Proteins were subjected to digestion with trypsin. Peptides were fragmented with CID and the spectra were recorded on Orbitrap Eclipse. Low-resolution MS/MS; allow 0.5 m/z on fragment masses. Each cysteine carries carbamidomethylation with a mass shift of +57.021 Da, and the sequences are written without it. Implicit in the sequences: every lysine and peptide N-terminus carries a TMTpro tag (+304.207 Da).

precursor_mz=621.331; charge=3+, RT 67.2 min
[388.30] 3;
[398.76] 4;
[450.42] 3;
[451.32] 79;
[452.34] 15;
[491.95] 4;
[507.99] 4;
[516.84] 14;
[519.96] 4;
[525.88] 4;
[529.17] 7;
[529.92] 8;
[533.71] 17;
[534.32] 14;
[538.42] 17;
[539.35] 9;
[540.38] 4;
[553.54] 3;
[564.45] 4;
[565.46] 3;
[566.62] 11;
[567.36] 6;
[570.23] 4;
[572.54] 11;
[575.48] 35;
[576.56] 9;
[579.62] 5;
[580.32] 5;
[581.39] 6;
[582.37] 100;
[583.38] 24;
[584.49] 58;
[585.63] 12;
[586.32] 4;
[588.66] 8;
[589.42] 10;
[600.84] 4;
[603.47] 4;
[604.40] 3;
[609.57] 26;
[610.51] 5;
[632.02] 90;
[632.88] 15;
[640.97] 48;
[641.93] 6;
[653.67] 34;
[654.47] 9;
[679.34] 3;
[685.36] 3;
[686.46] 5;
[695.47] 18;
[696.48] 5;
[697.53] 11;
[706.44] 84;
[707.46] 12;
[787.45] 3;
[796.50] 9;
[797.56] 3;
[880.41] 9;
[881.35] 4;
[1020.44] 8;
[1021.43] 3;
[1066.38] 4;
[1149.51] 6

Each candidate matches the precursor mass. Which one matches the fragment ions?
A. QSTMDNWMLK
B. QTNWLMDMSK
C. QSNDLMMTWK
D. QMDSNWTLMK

QMDSNWTLMK, option D. Ion types: b and y; matched: 5 for A, 3 for B, 2 for C and 10 for D.

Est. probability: 99%
Annotation: {"y1": 451.32, "y2": 582.37, "y3": 695.47, "y4": 796.50, "y4 2+": 398.76, "y5 2+": 491.95, "b3": 679.34, "b5": 880.41, "b6 2+": 533.71, "b7 2+": 584.49, "b8 2+": 640.97, "b9 2+": 706.44, "b7-H2O": 1149.51, "b7-H2O 2+": 575.48, "b8-H2O 2+": 632.02, "b9-H2O 2+": 697.53, "y1 isotope": 452.34, "y2 isotope": 583.38, "y3 isotope": 696.48, "y4 isotope": 797.56, "b5 isotope": 881.35}